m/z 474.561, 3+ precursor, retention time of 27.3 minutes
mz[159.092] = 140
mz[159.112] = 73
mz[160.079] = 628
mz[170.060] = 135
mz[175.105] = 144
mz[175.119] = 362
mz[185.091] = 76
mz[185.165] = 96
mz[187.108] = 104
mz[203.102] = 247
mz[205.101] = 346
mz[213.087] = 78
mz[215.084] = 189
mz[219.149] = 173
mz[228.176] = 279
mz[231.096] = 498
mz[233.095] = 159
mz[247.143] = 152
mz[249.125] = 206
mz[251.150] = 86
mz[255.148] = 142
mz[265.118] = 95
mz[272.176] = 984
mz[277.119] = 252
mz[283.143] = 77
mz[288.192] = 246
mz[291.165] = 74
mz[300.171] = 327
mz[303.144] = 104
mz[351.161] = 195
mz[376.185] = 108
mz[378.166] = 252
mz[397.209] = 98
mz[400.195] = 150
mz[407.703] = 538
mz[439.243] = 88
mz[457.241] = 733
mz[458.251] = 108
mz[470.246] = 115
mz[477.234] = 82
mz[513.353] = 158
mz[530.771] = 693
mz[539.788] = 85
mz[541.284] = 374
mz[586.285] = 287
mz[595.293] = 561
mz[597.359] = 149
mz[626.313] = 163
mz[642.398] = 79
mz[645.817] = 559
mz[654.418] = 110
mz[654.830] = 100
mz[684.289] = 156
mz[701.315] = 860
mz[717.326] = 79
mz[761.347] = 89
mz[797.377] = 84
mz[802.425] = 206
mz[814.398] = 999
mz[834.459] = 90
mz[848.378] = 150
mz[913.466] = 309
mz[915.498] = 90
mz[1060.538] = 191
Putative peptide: MTEFVLC[Carbamidomethyl]ATH[Carbamidomethyl]R
Match confidence: moderate
Measured neutral mass: 1420.661 Da
Fragment ions:
175.119	y(1)
470.246	y(3)
541.284	y(4)
701.315	y(5)
351.161	y(5) 2+
814.398	y(6)
407.703	y(6) 2+
913.466	y(7)
457.241	y(7) 2+
1060.538	y(8)
530.771	y(8) 2+
595.293	y(9) 2+
645.817	y(10) 2+
233.095	b(2)
684.289	y(5)-NH3
797.377	y(6)-NH3
586.285	y(9)-H2O 2+
215.084	b(2)-H2O
205.101	a(2)
203.102	internal TE-CO
213.087	internal TE-H2O
219.149	internal FV-CO
231.096	internal TE
247.143	internal FV
249.125	internal EF-CO
277.119	internal EF
376.185	internal EFV
378.166	internal TEF
477.234	internal TEFV

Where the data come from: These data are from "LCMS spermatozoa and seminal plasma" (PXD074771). organism=Equus caballus. Digest: trypsin. Mass spectrometer Q Exactive HF, fragmentation HCD.